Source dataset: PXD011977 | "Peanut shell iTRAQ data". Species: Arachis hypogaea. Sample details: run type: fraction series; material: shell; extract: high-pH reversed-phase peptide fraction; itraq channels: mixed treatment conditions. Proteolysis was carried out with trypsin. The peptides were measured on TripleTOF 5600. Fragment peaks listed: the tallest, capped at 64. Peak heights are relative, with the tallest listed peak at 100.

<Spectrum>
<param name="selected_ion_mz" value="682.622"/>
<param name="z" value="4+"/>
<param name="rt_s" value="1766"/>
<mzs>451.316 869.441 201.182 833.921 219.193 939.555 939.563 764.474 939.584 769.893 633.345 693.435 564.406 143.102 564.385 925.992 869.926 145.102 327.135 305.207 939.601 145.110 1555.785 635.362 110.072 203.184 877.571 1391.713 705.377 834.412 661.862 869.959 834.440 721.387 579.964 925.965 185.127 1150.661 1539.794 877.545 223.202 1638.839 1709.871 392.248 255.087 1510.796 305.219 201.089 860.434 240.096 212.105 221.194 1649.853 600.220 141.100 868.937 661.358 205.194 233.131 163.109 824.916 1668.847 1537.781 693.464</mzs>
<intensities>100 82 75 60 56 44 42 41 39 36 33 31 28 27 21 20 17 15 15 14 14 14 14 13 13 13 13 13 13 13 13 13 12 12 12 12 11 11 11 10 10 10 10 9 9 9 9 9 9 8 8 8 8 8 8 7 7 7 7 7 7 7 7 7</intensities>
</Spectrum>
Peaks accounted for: 451.316 y1 +K[+304.2054] | 564.406 y2 +L | 693.435 y3 +E | 764.474 y4 +A | 877.571 y5 +L | 392.248 b1 +[+304.2054]-S | 939.563 b3 +K[+304.2054]D | 1150.661 b5 +PN | 633.345 b6^2 +D | 661.862 b7^2 +G | 705.377 b8^2 +S | 769.893 b9^2 +E | 833.921 b10^2 +Q | 869.441 b11^2 +A | 925.992 b12^2 +L | 1391.713 b8-H2O | 1649.853 b10-NH3 | 824.916 b10-H2O^2 | 860.434 b11-H2O^2 | 185.127 internal AL | 600.220 internal PNDGSE
Peptide candidates:
* [+304.2054]-SK[+304.2054]DPNDGSEQALLAELK[+304.2054] - very high
Share of listed intensity explained: 47%; Cleavages seen: 14 of 16; Neutral mass: 2726.459 Da; Order not fixed by the main ion series: K2-D3, P4-N5